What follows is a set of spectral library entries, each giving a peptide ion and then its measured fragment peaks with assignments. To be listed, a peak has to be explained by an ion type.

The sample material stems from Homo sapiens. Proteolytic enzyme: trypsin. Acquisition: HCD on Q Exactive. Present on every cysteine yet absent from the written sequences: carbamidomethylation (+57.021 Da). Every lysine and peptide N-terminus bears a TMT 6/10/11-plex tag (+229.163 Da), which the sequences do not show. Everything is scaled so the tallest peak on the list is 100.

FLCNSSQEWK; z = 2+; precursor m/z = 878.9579
230.169/100 <cleaved tag>
377.237/41 <b1+>
376.275/41 <y1+>
562.354/32 <y2+>
349.242/19 <a1+>
490.322/18 <b2+>
1195.555/17 <b8+>
650.353/14 <b3+>
691.396/13 <y3+>
764.396/13 <b4+>
1267.595/13 <y8+>
906.485/11 <y5+>
1066.513/10 <b7+>
120.081/10 <F immonium>
1380.676/10 <y9+>
938.459/9 <b6+>
851.427/8 <b5+>
622.356/8 <a3+>
870.443/8 <precursor-NH3++>
462.326/7 <a2+>
1107.562/7 <y7+>
1381.647/7 <b9+>
159.091/6 <W immonium>
1167.557/6 <a8+>
993.522/6 <y6+>
819.454/6 <y4+>
102.055/5 <E immonium>
823.431/5 <a5+>
1038.520/5 <a7+>
910.465/5 <a6+>
101.071/4 <Q immonium>
736.400/4 <a4+>
802.427/4 <y4-NH3+>
673.385/4 <y3-H2O+>
133.043/2 <C(cam) immonium>
975.506/2 <y6-H2O+>
P(correct): 0.99

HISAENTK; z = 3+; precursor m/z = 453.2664
367.229/100 <b1+>
230.170/49 <cleaved tag>
284.176/45 <b3++>
376.275/45 <y1+>
275.171/41 <b3-H2O++>
477.323/30 <y2+>
591.366/24 <y3+>
102.055/24 <E immonium>
567.344/22 <b3+>
480.313/20 <b2+>
110.071/16 <H immonium>
339.233/14 <a1+>
549.334/13 <b3-H2O+>
574.339/12 <y3-NH3+>
319.694/11 <b4++>
638.381/11 <b4+>
703.381/8 <y4-NH3+>
184.118/8 <b1++>
159.076/7 <int SA>
720.407/6 <y4+>
310.689/6 <b4-H2O++>
240.660/6 <b2++>
702.398/6 <y4-H2O+>
767.424/6 <b5+>
201.087/5 <int AE>
620.371/4 <b4-H2O+>
459.312/4 <y2-H2O+>
610.387/4 <a4+>
791.443/4 <y5+>
774.417/4 <y5-NH3+>
573.353/4 <y3-H2O+>
226.082/3 <int EN-H2O>
173.092/3 <int AE-CO>
739.426/2 <a5+>
539.350/2 <a3+>
287.673/2 <y3-NH3++>
384.215/2 <b5++>
244.093/2 <int EN>
P(correct): 0.99